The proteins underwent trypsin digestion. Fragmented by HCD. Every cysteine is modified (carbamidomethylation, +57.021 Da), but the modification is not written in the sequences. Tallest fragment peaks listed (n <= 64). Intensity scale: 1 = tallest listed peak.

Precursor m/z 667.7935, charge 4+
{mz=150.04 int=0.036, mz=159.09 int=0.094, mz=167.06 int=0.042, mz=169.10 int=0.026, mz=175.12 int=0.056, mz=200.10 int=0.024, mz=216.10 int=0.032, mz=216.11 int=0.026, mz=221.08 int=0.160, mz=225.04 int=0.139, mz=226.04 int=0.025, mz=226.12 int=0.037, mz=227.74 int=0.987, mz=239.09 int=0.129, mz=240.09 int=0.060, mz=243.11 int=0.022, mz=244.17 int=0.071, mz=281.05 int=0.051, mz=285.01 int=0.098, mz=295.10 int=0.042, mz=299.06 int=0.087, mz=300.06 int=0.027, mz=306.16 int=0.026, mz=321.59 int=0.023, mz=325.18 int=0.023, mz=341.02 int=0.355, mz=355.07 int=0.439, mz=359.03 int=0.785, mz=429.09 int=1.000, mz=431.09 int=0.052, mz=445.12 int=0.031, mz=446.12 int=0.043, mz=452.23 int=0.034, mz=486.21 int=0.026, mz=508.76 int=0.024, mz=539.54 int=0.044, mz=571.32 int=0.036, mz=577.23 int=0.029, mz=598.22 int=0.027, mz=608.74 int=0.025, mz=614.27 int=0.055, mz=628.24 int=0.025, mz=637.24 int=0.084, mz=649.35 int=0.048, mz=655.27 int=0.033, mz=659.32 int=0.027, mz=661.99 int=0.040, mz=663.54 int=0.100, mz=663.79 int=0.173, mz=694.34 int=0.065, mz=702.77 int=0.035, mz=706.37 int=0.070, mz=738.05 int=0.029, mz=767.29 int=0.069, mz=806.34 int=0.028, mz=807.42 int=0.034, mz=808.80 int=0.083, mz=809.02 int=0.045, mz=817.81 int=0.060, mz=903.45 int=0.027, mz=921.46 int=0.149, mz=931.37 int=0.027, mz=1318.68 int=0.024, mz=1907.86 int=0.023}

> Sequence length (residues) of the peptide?
Residues: 23.

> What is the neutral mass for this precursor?
Neutral mass = 4 × (m/z − 1.00728) = 2667.145 Da.

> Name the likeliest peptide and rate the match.
#1 VQHCHYCSGSGMETINTGPFVMR (prob. 99%)

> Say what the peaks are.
{"175.12": "y1", "306.16": "y2", "325.18": "y5++", "452.23": "y8-H2O++", "508.76": "y9-H2O++", "608.74": "b10++", "628.24": "b11-H2O++", "637.24": "b11++", "649.35": "y5", "663.54": "prec-NH3++++", "663.79": "prec-NH3++++ isotope", "702.77": "b12++", "706.37": "y6", "767.29": "b13++", "807.42": "y7", "808.80": "b14-H2O++", "817.81": "b14++", "903.45": "y8-H2O", "921.46": "y8", "931.37": "b16++"}

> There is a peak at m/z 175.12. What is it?
The peak at m/z 175.12 is the ion y1, which here means the last residue (R), charge 1+.

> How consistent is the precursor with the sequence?
The computed m/z is 667.7935; the error is therefore -0.1 ppm.

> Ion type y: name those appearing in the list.
y1, y2, y5, y6, y7 and y8.